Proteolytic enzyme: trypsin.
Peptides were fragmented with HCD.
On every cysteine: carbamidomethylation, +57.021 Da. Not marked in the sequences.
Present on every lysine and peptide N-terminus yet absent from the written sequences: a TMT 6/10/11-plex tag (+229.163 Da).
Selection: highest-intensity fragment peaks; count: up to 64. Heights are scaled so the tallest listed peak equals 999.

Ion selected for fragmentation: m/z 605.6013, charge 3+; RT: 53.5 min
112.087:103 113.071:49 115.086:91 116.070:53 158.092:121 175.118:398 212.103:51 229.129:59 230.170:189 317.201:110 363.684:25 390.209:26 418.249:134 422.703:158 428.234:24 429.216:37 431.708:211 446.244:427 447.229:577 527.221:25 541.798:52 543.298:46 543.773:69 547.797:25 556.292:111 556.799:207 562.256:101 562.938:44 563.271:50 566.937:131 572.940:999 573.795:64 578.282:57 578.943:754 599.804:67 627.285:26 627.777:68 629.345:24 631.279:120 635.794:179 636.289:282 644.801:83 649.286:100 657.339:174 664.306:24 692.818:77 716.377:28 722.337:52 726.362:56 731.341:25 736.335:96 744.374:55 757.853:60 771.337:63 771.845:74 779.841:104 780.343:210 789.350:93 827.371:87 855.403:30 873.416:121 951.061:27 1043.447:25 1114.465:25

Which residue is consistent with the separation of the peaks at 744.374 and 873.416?
Difference 129.042, in line with glutamate (E) (residue mass 129.043).

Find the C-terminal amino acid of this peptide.
It is arginine (R).

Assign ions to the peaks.
175.118 -> y1 +R | 390.209 -> y4 +GSA | 447.229 -> y5 +G | 562.256 -> y6 +D | 317.201 -> b1 +S | 446.244 -> b2 +E | 543.298 -> b3 +P | 657.339 -> b4 +N | 744.374 -> b5 +S | 873.416 -> b6 +E | 543.773 -> b8^2 +GR | 158.092 -> y1-NH3 | 229.129 -> y2-NH3 | 429.216 -> y5-H2O | 631.279 -> y7-H3PO4 | 422.703 -> y9-H3PO4^2 | 636.289 -> y13-H3PO4^2 | 428.234 -> b2-H2O | 726.362 -> b5-H2O | 855.403 -> b6-H2O | 578.282 -> b9-H3PO4^2 | 635.794 -> b10-H3PO4^2 | 664.306 -> b11-H3PO4^2 | 692.818 -> b12-H3PO4^2 | 736.335 -> b13-H3PO4^2 | 771.845 -> b14-H3PO4^2 | 418.249 -> a2 | 629.345 -> a4 | 716.377 -> a5 | 572.940 -> prec-H3PO4^3 | 212.103 -> internal-PN | 112.087 -> imm. R-NH3 | 230.170 -> whole tag

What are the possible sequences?
SEPNSEGRS(ph)DGGSAR - 0.95

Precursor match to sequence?
Calculation gives m/z 605.6004, hence an error of +1.4 ppm.

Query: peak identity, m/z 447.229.
The identity of the m/z 447.229 peak is y5: the last 5 residues (GGSAR), charge 1+.

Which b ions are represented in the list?
b1, b2, b3, b4, b5, b6 and b8.